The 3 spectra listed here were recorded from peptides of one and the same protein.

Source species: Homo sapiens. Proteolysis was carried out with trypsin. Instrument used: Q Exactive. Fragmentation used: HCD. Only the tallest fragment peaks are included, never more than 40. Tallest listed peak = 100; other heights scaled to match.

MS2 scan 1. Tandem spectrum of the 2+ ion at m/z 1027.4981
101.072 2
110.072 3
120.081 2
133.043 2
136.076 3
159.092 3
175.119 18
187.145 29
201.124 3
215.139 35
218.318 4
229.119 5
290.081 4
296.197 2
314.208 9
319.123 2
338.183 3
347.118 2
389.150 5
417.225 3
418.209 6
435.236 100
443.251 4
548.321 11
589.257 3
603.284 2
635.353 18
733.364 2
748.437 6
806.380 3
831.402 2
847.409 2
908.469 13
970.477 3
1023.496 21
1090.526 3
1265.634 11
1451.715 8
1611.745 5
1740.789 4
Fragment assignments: y1 (175.119), y2 (338.183), y3 (435.236), y4 (548.321), y5 (635.353), y6 (748.437), y7 (908.469), y8 (1023.496), y9 (1265.634), y10 (1451.715), y11 (1611.745), y11++ (806.380), y12 (1740.789), b2 (215.139), b3 (314.208), b4 (443.251), b5 (603.284), y3-H2O (417.225), y3-NH3 (418.209), b3-H2O (296.197), a2 (187.145), int LS (201.124), int VE (229.119), int EC[Carbamidomethyl] (290.081), int C[Carbamidomethyl]W-CO (319.123), int C[Carbamidomethyl]W (347.118), int VEC[Carbamidomethyl] (389.150), int C[Carbamidomethyl]WK[GG] (589.257), C(cam) immonium (133.043), Y immonium (136.076), W immonium (159.092)
Candidates:
1. TLVEC[Carbamidomethyl]WK[GG]DC[Carbamidomethyl]LSIPYR (high, 99%)

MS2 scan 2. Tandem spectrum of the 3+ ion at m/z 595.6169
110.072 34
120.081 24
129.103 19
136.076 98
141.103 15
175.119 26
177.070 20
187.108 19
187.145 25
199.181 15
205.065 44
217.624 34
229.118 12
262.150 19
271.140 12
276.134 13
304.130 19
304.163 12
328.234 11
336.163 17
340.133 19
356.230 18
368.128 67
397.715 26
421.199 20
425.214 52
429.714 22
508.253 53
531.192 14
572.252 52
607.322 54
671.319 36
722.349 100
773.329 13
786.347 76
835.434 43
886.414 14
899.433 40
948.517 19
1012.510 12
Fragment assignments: y1 (175.119), y2 (262.150), y3 (425.214), y4 (572.252), y5 (671.319), y5++ (336.163), y6 (786.347), y7 (899.433), y8 (1012.510), b2 (205.065), b3 (368.128), b4 (531.192), b5 (773.329), b6 (886.414), y4-CH4SO (508.253), y5-CH4SO (607.322), y5-CH4SO++ (304.163), y6-CH4SO (722.349), y7-CH4SO (835.434), y8-CH4SO (948.517), b3-CH4SO (304.130), a2 (177.070), a3 (340.133), int LD (229.118), int K[GG]I-CO (328.234), int K[GG]I (356.230), Y immonium (136.076)
Candidates:
1. M[Oxidation]GYYK[GG]ILDVM[Oxidation]YSR (high, 99%)

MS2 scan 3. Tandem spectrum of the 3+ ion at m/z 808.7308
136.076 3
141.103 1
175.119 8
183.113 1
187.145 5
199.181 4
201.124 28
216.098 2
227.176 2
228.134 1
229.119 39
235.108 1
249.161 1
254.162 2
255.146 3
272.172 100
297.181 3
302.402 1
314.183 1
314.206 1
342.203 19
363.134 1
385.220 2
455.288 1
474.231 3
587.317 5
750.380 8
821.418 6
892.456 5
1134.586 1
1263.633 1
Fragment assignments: y1 (175.119), y2 (272.172), y4 (474.231), y5 (587.317), y6 (750.380), y7 (821.418), y8 (892.456), y9 (1134.586), y10 (1263.633), b2 (229.119), b3 (342.203), b4 (455.288), y2-H2O (254.162), y2-NH3 (255.146), a2 (201.124), a3 (314.206), int LL-CO (199.181), int NT (216.098), int LL (227.176), int LN (228.134), int AY (235.108), int K[GG]A (314.183), int NTM[Oxidation] (363.134), int K[GG]AA (385.220), Y immonium (136.076)
Candidates:
1. DLLLNTM[Oxidation]SQEEK[GG]AAYLSDPR (high, 99%)

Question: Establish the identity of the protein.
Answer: DNA-dependent protein kinase catalytic subunit (PRKDC, P78527).